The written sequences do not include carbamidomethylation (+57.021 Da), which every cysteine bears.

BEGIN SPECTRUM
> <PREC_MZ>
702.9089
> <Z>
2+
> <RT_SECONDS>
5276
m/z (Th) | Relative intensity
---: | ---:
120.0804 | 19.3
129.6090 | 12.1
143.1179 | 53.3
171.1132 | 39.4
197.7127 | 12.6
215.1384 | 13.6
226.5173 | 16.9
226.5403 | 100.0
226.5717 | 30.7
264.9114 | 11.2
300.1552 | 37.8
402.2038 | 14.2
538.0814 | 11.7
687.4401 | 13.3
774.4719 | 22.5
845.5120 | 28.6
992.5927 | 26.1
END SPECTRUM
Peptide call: GIELFASNSILIK [confident]
Precursor error: +0.6 ppm
Bonds covered: 5 of 12
Fragment matches:
687.4401	y6+
774.4719	y7+
845.5120	y8+
171.1132	b2+
300.1552	b3+
143.1179	a2+
120.0804	immonium F

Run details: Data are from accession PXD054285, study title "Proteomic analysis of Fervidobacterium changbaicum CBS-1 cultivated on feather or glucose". Species sampled: Fervidobacterium changbaicum. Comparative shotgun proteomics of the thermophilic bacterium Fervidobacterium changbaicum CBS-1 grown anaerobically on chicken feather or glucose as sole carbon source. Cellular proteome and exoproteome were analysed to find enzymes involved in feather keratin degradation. Bead-beating protein extraction, short SDS-PAGE migration, single band excision, cysteine alkylation, trypsin digestion; Exploris 480 data-dependent acquisition, label-free spectral counting. Conditions of this sample: strain: CBS-1; genome: CP026721. Protein digestion was performed with trypsin. Analysis was carried out on Orbitrap Exploris 480.